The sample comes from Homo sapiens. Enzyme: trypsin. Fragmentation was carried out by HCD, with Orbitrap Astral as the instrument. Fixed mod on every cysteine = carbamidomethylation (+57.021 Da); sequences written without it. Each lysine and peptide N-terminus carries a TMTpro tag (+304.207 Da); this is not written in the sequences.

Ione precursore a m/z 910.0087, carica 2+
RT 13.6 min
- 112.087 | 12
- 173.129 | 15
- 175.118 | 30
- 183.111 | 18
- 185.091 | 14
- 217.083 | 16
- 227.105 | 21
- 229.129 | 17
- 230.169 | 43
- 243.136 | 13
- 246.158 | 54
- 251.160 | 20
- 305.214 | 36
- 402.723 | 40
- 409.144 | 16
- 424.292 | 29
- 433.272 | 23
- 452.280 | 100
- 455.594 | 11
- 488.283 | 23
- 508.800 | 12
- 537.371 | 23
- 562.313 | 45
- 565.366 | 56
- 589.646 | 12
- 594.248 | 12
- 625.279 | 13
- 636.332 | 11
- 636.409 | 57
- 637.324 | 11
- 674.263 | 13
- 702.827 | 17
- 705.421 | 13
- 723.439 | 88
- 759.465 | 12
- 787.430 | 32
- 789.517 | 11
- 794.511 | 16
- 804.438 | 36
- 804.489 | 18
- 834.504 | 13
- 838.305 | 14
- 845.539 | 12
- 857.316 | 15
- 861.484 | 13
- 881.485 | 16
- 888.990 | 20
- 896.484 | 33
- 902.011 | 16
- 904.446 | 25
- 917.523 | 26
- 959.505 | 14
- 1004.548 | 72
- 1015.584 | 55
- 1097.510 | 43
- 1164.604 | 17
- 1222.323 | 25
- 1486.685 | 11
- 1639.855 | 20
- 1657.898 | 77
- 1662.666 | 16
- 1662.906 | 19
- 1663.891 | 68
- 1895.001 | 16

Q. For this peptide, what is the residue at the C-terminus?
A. Arginine, symbol R.

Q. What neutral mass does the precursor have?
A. Neutral mass = 2 × (m/z − 1.00728) = 1818.003 Da.

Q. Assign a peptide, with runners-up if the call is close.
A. QELELVVSELEAR, 99%

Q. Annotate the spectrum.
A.
175.118 → y1 +R
246.158 → y2 +A
488.283 → y4 +LE
1015.584 → y9
433.272 → b1 +Q
562.313 → b2 +E
804.438 → b4 +LE
917.523 → b5 +L
229.129 → y2-NH3
112.087 → immonium R-NH3
305.214 → cleaved tag

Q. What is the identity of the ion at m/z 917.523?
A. Peak at m/z 917.523, assigned b5: the first 5 residues (QELEL), charge 1+.

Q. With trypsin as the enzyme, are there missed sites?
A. Missed sites: 0.